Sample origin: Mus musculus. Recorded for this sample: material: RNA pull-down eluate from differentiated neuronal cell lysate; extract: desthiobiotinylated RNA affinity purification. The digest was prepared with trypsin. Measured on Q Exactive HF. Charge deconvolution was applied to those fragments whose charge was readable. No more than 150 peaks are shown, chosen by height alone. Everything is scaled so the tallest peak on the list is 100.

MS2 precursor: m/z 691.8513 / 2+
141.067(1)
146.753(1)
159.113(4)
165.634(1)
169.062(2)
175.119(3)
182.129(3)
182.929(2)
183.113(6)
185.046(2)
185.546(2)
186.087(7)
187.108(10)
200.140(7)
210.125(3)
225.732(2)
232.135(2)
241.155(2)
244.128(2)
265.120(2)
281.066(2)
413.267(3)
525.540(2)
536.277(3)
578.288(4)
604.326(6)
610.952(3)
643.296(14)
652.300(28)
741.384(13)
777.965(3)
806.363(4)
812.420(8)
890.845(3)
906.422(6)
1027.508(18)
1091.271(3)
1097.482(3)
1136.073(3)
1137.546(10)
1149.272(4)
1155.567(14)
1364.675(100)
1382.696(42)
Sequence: QVQSQAHGLQMR, 99%
Mods: none | Precursor error: -0.3 ppm | Stretches of unproven order: Q1-V2, S4-Q5, G8-M11
Identified fragments: y(1) 175.119; a(2) 200.140; b(2)-H2O 210.125; y(10)^2+ 578.288; y(5) 604.326; y(6) 741.384; y(7) 812.420; y(9) 1027.508; y(10) 1155.567; prec 1382.696